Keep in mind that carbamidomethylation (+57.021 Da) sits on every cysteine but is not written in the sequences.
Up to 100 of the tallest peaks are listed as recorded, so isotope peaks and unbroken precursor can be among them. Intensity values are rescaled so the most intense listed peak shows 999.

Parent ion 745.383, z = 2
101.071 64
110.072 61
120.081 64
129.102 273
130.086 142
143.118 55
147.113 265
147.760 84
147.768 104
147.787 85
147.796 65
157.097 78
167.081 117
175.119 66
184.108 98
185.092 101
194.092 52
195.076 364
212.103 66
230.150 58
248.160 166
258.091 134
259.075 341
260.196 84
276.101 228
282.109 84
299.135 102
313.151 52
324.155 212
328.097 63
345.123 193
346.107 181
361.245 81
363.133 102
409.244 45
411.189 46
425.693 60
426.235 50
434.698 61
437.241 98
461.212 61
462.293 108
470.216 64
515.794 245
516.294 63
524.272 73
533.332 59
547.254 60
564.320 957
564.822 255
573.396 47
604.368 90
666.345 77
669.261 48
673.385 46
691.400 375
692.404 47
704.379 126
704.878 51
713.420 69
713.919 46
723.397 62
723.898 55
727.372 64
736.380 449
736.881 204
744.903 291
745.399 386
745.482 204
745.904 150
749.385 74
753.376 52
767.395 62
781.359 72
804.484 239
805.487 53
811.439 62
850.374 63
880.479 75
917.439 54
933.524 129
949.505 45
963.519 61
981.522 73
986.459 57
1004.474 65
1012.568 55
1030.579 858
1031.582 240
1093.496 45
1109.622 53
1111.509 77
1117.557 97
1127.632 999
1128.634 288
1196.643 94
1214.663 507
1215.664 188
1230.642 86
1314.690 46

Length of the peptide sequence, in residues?
14 residues.

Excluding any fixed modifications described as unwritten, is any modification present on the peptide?
Yes, report oxidation on M2.

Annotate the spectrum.
147.113 y1
248.160 y2
361.245 y3
462.293 y4
533.332 y5
604.368 y6
691.400 y7
804.484 y8
933.524 y9
1030.579 y10
515.794 y10(2+)
1127.632 y11
564.320 y11(2+)
1214.663 y12
276.101 b2
363.133 b3
129.102 y1-18
130.086 y1-17
230.150 y2-18
673.385 y7-18
1012.568 y10-18
1109.622 y11-18
1196.643 y12-18
212.103 b2-64
258.091 b2-18
259.075 b2-17
299.135 b3-64
345.123 b3-18
346.107 b3-17
669.261 b6-17
781.359 b7-18
1111.509 b11-18
101.071 a1
736.380 parent-18(2+)
157.097 internal SP-28
167.081 internal SP-18
185.092 internal SP
324.155 internal PPE
411.189 internal SPPE
437.241 internal PPEI
524.272 internal PPEIS
516.294 y10(2+) M+1
564.822 y11(2+) M+1
692.404 y7 M+1
736.881 parent-18(2+) M+1
805.487 y8 M+1
1031.582 y10 M+1
1128.634 y11 M+1
1215.664 y12 M+1

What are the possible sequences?
QM(+15.99)SPPEISAATLTK
Posterior probability: 0.99
Competing matches: none in contention